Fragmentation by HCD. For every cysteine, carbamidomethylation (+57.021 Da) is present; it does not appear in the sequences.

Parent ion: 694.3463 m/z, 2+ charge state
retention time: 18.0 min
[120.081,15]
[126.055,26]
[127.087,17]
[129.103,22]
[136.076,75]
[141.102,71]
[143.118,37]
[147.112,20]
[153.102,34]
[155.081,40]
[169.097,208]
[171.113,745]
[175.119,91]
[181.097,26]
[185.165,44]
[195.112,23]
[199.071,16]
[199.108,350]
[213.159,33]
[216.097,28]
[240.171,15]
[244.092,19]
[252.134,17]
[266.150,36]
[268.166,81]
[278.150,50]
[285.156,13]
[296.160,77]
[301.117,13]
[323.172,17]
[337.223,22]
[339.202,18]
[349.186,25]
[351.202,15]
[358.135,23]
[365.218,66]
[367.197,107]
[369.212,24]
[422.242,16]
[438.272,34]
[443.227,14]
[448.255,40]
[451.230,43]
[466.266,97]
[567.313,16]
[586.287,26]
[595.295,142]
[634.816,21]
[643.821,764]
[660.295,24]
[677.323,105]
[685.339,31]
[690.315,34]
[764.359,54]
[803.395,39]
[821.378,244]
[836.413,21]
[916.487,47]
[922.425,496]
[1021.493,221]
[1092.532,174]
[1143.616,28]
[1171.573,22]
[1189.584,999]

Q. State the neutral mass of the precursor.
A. Result 1386.678 Da; calc: (m/z − 1.00728) × 2.

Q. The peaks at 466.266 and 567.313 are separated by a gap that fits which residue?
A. Delta = 101.047; match: threonine (T) (residue mass 101.048).

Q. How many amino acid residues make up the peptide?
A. 13 residues long.

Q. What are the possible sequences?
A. TPPAVTGSPEFER
Assignment confidence: 0.99

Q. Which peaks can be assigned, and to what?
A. y1 at 175.119 | y3 at 451.230 | y5 at 677.323 | y6 at 764.359 | y7 at 821.378 | y8 at 922.425 | y9 at 1021.493 | y10 at 1092.532 | y11 at 1189.584 | y11++ at 595.295 | y12++ at 643.821 | b2 at 199.108 | b3 at 296.160 | b4 at 367.197 | b5 at 466.266 | b6 at 567.313 | y5-NH3 at 660.295 | y11-H2O at 1171.573 | y11-H2O++ at 586.287 | y12-H2O++ at 634.816 | b2-H2O at 181.097 | b3-H2O at 278.150 | b4-H2O at 349.186 | b5-H2O at 448.255 | a2 at 171.113 | a3 at 268.166 | a4 at 339.202 | a5 at 438.272 | precursor-H2O++ at 685.339 | internal-PA-CO at 141.102 | internal-PA at 169.097 | internal-PP at 195.112 | internal-PPA at 266.150 | internal-PPAV at 365.218 | internal-PAVT at 369.212 | immonium F at 120.081